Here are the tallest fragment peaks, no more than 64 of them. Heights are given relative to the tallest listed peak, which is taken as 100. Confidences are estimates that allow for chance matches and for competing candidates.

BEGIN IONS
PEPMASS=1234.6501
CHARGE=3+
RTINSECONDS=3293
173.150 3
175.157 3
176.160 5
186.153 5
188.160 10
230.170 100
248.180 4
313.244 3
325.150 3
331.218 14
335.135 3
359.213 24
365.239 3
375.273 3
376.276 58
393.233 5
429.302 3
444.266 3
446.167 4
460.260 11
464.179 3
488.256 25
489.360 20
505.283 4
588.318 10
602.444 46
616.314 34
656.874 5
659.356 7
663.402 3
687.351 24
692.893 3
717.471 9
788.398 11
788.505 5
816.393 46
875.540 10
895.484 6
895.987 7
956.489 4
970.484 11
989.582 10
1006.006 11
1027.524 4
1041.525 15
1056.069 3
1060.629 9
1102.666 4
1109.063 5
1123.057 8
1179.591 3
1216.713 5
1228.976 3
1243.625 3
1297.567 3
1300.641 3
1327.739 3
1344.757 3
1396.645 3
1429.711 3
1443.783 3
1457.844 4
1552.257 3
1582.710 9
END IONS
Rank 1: (tmt)-EEQAEPD(-h2o)GTEVADK(tmt)AAYLQNLNSADLLK(tmt)
Conf.: tentative
Other candidates: (tmt)-EEQAEPDGT(-h2o)EVADK(tmt)AAYLQNLNSADLLK(tmt) (speculative); (tmt)-EEQAEPDGTEVAD(-h2o)K(tmt)AAYLQNLNSADLLK(tmt) (speculative); (tmt)-EEQAEPDGTE(-h2o)VADK(tmt)AAYLQNLNSADLLK(tmt) (speculative)
The site of the modification is ambiguous.
Peak assignments (best match): 230.17 cleaved tag; 376.28 y1; 816.39 b5; 602.44 y3; 616.31 b3; 488.26 b2; 359.21 b1; 687.35 b4; 489.36 y2; 1041.53 b16^2+; 331.22 a1; 460.26 a2; 788.40 a5; 1006.01 b15^2+; 970.48 b14^2+; 588.32 a3; 989.58 y7; 875.54 y6; 717.47 y4; 1060.63 y15^2+; 1582.71 b13; 1123.06 b17^2+; 659.36 a4; 1216.71 y9; 788.51 y5; 1102.67 y8; 1457.84 y11; 1443.78 y23^2+; 1179.59 b18^2+; 1344.76 y10; 663.40 int. K(tmt)AAY; 429.30 int. K(tmt)A; 1297.57 b10; 1243.63 b19^2+; 1396.65 b11; 1300.64 b20^2+; 1327.74 y10-NH3; 1228.98 p-NH3^3+

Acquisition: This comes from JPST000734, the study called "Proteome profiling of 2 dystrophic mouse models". Sample origin: Mus musculus. Enzymatic digestion was performed using trypsin. Tandem mass spectra were obtained on Q Exactive by means of HCD fragmentation.